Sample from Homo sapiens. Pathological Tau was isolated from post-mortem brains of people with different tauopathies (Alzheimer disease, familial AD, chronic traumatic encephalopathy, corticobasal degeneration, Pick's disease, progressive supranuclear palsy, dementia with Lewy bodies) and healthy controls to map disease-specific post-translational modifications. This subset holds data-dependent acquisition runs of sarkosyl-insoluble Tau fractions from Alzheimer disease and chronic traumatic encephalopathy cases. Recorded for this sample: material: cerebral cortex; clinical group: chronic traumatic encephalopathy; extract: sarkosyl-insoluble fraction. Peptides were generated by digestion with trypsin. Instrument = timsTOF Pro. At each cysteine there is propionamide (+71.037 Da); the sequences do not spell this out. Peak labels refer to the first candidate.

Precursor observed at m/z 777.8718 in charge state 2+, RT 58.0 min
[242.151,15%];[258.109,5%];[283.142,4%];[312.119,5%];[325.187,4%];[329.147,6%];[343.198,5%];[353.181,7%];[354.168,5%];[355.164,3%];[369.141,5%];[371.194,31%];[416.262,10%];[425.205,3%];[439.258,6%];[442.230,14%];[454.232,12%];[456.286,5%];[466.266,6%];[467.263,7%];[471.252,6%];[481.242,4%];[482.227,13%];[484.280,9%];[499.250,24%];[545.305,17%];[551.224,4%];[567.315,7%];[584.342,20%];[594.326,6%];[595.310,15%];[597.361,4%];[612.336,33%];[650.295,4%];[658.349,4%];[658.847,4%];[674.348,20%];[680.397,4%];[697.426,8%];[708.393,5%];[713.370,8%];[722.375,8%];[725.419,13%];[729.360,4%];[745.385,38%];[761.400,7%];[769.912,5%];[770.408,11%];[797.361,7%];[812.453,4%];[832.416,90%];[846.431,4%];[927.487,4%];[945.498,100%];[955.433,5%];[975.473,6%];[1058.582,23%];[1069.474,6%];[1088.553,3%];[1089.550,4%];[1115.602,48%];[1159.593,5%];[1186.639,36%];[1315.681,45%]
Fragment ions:
* 551.22 = y4
* 650.30 = y5 +V
* 797.36 = y6 +F
* 955.43 = y8 +GT
* 1069.47 = y9 +N
* 355.16 = b4-H2O
Interpretation: DLGSLNGTFVNDM(ox)R (confidence 90%)
Modifications: oxidation on M13; Precursor mass error: +9.4 ppm; Share of listed intensity explained: 4%; Bonds covered: 5 of 13; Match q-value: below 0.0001; Species: Homo sapiens; Observed mass: 1553.729 Da; Order not fixed by the main ion series: D1-L5, G7-T8, N11-R14